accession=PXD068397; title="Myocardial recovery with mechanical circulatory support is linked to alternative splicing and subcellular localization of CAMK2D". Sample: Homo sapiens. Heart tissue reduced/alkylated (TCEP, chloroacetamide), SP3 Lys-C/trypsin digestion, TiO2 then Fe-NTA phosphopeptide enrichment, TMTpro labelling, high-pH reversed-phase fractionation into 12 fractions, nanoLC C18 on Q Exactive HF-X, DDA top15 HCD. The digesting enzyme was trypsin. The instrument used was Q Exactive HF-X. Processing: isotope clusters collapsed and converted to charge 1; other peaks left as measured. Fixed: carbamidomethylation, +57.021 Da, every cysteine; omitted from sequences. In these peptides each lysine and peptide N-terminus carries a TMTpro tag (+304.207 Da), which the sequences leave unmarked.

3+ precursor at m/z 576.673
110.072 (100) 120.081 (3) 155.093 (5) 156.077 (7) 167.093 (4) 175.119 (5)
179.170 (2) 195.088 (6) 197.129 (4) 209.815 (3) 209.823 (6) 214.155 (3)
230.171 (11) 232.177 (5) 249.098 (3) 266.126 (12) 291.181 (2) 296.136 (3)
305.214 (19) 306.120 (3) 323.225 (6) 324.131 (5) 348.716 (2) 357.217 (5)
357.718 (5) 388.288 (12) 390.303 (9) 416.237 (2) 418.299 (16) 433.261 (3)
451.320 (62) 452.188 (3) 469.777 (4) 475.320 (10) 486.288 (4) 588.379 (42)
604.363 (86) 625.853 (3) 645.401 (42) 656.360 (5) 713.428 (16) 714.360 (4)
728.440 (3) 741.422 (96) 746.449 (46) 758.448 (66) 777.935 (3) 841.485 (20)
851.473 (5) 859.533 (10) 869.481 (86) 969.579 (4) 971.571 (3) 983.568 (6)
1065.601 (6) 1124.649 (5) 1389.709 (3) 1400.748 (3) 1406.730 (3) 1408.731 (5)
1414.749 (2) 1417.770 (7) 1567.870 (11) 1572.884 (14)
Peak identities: H immonium 110.072, b4 741.422, b5 869.481, b3 604.363, y1 451.320, y4 746.449, y2 588.379, y3 645.401, a5 841.485, cleaved tag 305.214, b1 418.299, a4 713.428, internal HQ 266.126, b2 475.320, y5 859.533, a1 390.303, b7-H2O 1065.601, internal GH 195.088, y7 1124.649, b5-H2O 851.473, internal GEH 324.131, internal GH-CO 167.093, y6-H2O 969.579, internal GEHQ 452.188, y4-H2O 728.440, internal GEH-H2O 306.120, internal TGH 296.136
Possible identities:
1. IGEHQLTGHK | 99%
Chemical formula: C64[13C]14H128N18[15N]4O21; Calculated mass: 1726.9975 Da; Bonds covered: 9 of 9; Taxon: Homo sapiens; Measured neutral mass: 1726.997 Da; Order not shown by the fragments: none